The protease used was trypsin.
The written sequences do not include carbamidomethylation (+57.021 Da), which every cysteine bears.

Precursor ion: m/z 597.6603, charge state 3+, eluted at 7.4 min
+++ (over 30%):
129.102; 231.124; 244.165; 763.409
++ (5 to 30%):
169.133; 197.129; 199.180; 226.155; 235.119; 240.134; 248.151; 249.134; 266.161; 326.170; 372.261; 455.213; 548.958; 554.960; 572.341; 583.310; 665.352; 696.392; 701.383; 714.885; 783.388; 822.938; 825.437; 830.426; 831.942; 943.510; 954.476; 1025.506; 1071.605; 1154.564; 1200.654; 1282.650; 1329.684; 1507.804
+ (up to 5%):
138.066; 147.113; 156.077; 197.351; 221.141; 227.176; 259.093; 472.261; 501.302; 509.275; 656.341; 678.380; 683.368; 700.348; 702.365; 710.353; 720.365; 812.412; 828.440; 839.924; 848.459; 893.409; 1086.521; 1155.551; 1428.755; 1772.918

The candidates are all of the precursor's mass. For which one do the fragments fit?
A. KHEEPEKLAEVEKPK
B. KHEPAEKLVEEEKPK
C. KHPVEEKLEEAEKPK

Candidate C: KHPVEEKLEEAEKPK.

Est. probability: 99%
Peak identities:
m/z 147.11: y(1) +K
m/z 244.17: y(2) +P
m/z 372.26: y(3) +K
m/z 501.30: y(4) +E
m/z 572.34: y(5) +A
m/z 701.38: y(6) +E
m/z 830.43: y(7) +E
m/z 943.51: y(8) +L
m/z 472.26: y(8) 2+
m/z 1071.61: y(9) +K
m/z 1200.65: y(10) +E
m/z 1329.68: y(11) +E
m/z 665.35: y(11) 2+
m/z 1428.76: y(12) +V
m/z 714.89: y(12) 2+
m/z 763.41: y(13) 2+ +P
m/z 509.28: y(13) 3+
m/z 831.94: y(14) 2+ +H
m/z 554.96: y(14) 3+
m/z 266.16: b(2) +KH
m/z 720.37: b(6)
m/z 848.46: b(7) +K
m/z 710.35: b(12) 2+
m/z 822.94: b(14) 2+ +KP
m/z 129.10: y(1)-H2O
m/z 226.16: y(2)-H2O
m/z 683.37: y(6)-H2O
m/z 812.41: y(7)-H2O
m/z 656.34: y(11)-H2O 2+
m/z 1507.80: y(13)-H2O
m/z 248.15: b(2)-H2O
m/z 249.13: b(2)-NH3
m/z 702.37: b(6)-H2O
m/z 169.13: internal-PV-CO
m/z 197.13: internal-PV
m/z 235.12: internal-HP
m/z 259.09: internal-EE
m/z 326.17: internal-PVE
m/z 455.21: internal-PVEE
m/z 583.31: internal-PVEEK
m/z 696.39: internal-PVEEKL